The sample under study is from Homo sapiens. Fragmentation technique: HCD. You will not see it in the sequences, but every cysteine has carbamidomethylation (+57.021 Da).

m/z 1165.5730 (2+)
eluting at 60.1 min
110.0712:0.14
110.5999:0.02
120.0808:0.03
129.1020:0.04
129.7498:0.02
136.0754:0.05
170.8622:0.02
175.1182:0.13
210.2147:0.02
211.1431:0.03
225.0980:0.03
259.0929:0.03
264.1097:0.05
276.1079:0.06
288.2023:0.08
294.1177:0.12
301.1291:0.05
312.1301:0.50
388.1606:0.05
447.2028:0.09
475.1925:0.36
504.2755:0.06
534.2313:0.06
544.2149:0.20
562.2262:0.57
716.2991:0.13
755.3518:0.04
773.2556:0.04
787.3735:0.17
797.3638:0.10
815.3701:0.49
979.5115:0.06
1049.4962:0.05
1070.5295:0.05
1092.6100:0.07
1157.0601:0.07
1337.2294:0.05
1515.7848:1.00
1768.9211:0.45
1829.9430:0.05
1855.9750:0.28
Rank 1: SSHYSPGVPYYLQTFVSEIR
Confidence: very strong, 99%
Chemical formula: C108H156N26O32
Theoretical neutral mass: 2329.1379 Da
Error: -2.8 ppm
Explained intensity: 89%
Backbone bonds with an ion: 10 of 19
Stretches of unproven order: S1-H3, P6-G7, P9-Y11, Q13-V16, S17-E18
Annotated peaks: 1515.7848 y12 | 562.2262 b5 | 312.1301 b3 | 815.3701 b8 | 1768.9211 y15 | 475.1925 b4 | 1855.9750 y16 | 544.2149 b5-H2O | 787.3735 a8 | 110.0712 imm(H) | 716.2991 b7 | 175.1182 y1 | 294.1177 b3-H2O | 797.3638 b8-H2O | 288.2023 y2 | 1092.6100 y9 | 1157.0601 p-NH3 2+ | 979.5115 y8 | 534.2313 a5 | 504.2755 y4 | 388.1606 int(SHY) | 301.1291 int(HY) | 136.0754 imm(Y) | 120.0808 imm(F) | 225.0980 int(SH)